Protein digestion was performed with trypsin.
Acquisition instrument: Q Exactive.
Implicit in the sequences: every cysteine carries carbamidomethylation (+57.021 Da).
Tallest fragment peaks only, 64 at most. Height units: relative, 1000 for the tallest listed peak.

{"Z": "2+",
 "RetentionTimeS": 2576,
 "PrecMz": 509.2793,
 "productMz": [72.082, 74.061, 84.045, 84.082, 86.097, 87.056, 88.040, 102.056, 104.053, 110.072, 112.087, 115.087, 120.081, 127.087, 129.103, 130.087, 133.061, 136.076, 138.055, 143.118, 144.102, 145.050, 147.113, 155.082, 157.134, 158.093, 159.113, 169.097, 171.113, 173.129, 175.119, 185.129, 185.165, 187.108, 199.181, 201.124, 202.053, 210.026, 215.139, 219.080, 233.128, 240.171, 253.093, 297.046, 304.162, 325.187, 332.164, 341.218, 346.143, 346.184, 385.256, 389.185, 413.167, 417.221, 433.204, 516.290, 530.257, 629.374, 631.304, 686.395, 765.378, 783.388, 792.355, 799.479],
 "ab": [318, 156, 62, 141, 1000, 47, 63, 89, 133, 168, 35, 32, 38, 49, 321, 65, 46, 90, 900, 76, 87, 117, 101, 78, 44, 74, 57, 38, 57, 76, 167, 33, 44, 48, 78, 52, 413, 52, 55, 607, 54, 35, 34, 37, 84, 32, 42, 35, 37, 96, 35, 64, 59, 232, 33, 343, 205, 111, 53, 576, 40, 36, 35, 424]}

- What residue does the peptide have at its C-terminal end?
  Residue: arginine (R).

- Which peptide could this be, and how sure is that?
  AM(ox)IGIVAGGGR (confidence 99%)

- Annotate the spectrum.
  72.082 (Imm-V) | 86.097 (Imm-L/I) | 104.053 (Imm-M) | 112.087 (Imm-R-NH3) | 143.118 (internal-IG-CO) | 155.082 (b2-CH4SO+) | 158.093 (y1-NH3+) | 171.113 (internal-IG) | 175.119 (y1+) | 219.080 (b2+) | 325.187 (b4-CH4SO+) | 332.164 (b3+) | 341.218 (internal-GIVA) | 346.184 (y4+) | 389.185 (b4+) | 417.221 (y5+) | 516.290 (y6+) | 629.374 (y7+) | 686.395 (y8+) | 799.479 (y9+)

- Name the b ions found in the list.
  b2, b3 and b4.

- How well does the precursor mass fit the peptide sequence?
  Error in ppm: +0.3 (calculated m/z 509.2791).

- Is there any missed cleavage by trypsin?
  There are none.